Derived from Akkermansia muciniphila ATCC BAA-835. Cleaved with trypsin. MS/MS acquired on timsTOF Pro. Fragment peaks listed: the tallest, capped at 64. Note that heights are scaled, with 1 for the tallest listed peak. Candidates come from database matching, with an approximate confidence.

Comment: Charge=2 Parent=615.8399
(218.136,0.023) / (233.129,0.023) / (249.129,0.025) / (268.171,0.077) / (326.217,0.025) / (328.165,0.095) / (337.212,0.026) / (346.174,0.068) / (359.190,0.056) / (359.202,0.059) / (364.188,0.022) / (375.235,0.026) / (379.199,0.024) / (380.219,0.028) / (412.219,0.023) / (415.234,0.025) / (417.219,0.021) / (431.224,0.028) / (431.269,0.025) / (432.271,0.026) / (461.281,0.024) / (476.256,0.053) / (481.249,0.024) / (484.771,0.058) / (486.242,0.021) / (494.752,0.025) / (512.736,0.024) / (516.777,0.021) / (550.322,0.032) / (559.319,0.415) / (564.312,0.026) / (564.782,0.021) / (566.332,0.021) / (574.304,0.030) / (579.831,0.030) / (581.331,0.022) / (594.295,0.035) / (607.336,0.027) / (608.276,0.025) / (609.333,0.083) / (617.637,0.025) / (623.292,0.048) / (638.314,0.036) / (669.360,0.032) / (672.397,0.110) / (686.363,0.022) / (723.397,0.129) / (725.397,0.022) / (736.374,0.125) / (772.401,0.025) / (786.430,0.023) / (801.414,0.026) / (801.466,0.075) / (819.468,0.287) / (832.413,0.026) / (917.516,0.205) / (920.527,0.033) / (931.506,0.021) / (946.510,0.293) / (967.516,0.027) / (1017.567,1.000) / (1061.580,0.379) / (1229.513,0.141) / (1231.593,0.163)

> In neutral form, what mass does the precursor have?
It is 1229.665 Da, since (m/z − 1.00728) × 2 gives that value.

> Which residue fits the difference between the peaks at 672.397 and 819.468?
The residue mass of phenylalanine (F) is 147.068, which matches the gap of 147.071.

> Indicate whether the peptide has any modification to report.
No.

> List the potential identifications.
{"NVPTFIPSLSR": 0.90}

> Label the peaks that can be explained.
int. PTF-H2O: 328.17
int. PTF: 346.17
y3+: 375.24
b4+: 412.22
y5+: 559.32
precursor-NH3++: 607.34
y6+: 672.40
y7-H2O+: 801.47
y7+: 819.47
y8+: 920.53
y9+: 1017.57

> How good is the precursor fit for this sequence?
The theoretical value, m/z 615.8457, yields a relative error of -9.4 ppm.